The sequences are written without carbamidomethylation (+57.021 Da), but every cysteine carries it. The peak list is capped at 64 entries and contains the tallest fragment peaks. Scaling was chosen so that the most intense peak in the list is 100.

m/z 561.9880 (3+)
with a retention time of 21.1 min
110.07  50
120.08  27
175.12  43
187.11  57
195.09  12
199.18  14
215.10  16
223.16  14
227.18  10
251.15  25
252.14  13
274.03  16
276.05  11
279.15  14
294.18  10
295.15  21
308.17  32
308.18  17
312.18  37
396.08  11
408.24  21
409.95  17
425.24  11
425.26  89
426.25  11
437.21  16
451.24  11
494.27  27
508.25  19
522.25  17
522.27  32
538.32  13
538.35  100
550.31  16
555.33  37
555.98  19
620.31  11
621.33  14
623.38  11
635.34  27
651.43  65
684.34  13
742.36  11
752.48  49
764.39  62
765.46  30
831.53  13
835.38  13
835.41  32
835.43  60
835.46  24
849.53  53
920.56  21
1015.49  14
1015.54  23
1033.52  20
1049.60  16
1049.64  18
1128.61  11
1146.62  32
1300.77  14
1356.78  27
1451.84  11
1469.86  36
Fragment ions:
* 110.07 = H immonium
* 175.12 = y1
* 187.11 = a2
* 215.10 = b2
* 251.15 = internal-HI
* 295.15 = y2-NH3
* 308.17 = internal-LGH
* 312.18 = y2
* 408.24 = y3-NH3
* 425.26 = y3
* 437.21 = internal-GHIE
* 522.27 = b5
* 538.35 = y4
* 555.98 = parent-H2O³⁺
* 635.34 = b6
* 651.43 = y5
* 752.48 = y6
* 764.39 = b7
* 831.53 = y7-H2O
* 835.43 = b8
* 849.53 = y7
* 920.56 = y8
* 1015.54 = b10-H2O
* 1033.52 = b10
* 1049.60 = y9
* 1128.61 = b11-H2O
* 1146.62 = b11
* 1356.78 = y12
* 1451.84 = y13-H2O
* 1469.86 = y13
Possible identities:
1) DVLGHIEAPTLILHR (prob. 99%)
Molecular formula: C76H126N22O21 | Calculated mass: 1682.9468 Da | Explained intensity: 66% | Measured neutral mass: 1682.942 Da | Stretches of unproven order: D1-V2, G4-H5

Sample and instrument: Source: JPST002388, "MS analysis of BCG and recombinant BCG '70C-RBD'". Sample details: organism: Mycobacterium bovis BCG; medium: Sauton medium; extract: SDS-PAGE gel band, in-gel trypsin digest. Enzymatic digestion was performed using trypsin. Tandem mass spectra were obtained on TripleTOF 5600.